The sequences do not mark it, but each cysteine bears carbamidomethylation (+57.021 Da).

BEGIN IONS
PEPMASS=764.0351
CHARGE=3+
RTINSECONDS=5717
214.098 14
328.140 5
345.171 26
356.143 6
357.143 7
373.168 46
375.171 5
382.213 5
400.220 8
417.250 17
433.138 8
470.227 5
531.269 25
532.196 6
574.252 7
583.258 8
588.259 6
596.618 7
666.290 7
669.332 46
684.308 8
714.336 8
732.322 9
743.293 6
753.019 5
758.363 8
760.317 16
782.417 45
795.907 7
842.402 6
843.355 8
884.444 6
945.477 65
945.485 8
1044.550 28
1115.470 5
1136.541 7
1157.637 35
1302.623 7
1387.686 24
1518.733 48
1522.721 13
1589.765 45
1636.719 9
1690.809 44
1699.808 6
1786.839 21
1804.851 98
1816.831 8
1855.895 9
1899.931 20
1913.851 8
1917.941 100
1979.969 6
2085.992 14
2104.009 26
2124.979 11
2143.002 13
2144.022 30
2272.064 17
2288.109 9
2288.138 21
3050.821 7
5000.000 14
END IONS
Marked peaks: 417.250 (y3 +ELR), 669.332 (y5 +HD), 782.417 (y6 +L), 945.477 (y7 +Y), 1044.550 (y8 +V), 1157.637 (y9 +L), 1387.686 (y11 +DD), 1518.733 (y12 +M), 1589.765 (y13 +A), 1690.809 (y14 +T), 1804.851 (y15 +N), 1917.941 (y16 +I), 2104.009 (y17 +W), 373.168 (b2 +WW), 400.220 (y3-17), 1786.839 (y15-18), 1899.931 (y16-18), 2085.992 (y17-18), 583.258 (b4-17), 684.308 (b5-17), 1115.470 (b9-18), 345.171 (a2), 758.363 (precursor-17^3), 433.138 (AMDD internal)
Sequence: WWINTAMDDLVYLHDELR - 0.99
PTMs: none | Monoisotopic mass: 2289.0888 Da | Explained intensity: 68% | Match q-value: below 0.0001 | Observed mass: 2289.083 Da

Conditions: Biological source: Adineta vaga. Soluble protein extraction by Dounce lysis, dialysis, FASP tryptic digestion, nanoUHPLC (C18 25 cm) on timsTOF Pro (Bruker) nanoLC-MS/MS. Sample conditions: material: whole animal soluble protein extract. Protein cleavage by trypsin. Note that the instrument was timsTOF Pro.